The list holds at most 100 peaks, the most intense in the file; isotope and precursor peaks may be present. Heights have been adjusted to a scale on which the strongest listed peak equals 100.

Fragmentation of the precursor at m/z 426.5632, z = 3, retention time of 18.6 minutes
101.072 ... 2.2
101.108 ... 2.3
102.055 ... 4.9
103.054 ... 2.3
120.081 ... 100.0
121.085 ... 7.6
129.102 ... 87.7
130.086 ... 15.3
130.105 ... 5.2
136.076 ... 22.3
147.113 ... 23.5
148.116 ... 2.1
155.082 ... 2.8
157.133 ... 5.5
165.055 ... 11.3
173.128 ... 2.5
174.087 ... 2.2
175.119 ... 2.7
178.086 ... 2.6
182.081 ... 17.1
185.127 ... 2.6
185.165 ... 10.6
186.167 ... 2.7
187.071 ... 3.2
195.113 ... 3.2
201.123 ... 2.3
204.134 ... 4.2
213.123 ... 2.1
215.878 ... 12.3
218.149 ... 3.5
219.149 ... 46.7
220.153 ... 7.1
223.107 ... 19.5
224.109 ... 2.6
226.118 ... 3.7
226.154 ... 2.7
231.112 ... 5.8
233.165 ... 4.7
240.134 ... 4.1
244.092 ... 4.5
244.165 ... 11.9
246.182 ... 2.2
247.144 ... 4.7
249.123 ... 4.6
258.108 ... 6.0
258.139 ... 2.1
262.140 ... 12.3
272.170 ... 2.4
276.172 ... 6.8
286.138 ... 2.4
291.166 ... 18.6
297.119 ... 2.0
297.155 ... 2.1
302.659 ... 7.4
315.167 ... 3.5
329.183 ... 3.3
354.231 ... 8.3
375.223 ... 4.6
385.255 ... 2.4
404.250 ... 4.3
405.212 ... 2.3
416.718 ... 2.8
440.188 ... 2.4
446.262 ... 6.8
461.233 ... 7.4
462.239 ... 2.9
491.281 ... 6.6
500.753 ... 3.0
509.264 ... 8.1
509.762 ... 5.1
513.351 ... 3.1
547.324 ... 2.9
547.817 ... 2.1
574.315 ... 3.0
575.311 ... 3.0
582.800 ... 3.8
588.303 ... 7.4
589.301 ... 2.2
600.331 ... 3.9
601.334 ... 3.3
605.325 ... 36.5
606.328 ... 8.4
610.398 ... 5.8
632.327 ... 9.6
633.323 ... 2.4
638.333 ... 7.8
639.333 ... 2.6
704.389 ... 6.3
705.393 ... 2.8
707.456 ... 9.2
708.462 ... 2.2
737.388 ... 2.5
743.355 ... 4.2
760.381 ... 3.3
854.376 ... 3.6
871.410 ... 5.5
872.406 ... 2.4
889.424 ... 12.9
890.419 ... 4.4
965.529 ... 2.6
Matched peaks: y1 +K 147.113, y2 +D 262.140, y3 +L 375.223, y4 +A 446.262, y5 +E 575.311, y6 +G 632.327, y7 +Q 760.381, y8 +E 889.424, y9^2+ +K 509.264, y10^2+ +F 582.800, b7^2+ 416.718, y1-18 129.102, y1-17 130.086, y7-17 743.355, y8-18 871.410, y9-17^2+ 500.753, b5-17^2+ 315.167, a2 233.165, internal GEA 258.108, internal FKE 405.212, imm Q 101.072, imm K 101.108, imm E 102.055, imm F 120.081, imm F M+1 121.085, y1-18 M+1 130.105, y1 M+1 148.116, y9^2+ M+1 509.762, y8-18 M+1 872.406, y8 M+1 890.419
Ranked matches:
1) IFKEQGEALDK | very strong, 99%
PTMs: none; Precursor error: +1.1 ppm; Explained intensity: 45%; From protein: Malate dehydrogenase, cytoplasmic (EmuJ_000417100, A0A068Y451); Protein positions: 108-118; Taxon: Echinococcus multilocularis; Precursor neutral mass: 1276.668 Da; Order taken from the database: none

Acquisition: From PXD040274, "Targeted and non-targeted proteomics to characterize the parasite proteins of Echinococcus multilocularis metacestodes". The sample was sourced from Echinococcus multilocularis. Sample conditions: material: metacestode vesicle tissue; method: nanoLC C18, Q Exactive, data-dependent label-free. Digestion of the proteins employed trypsin. Tandem mass spectra were obtained by HCD.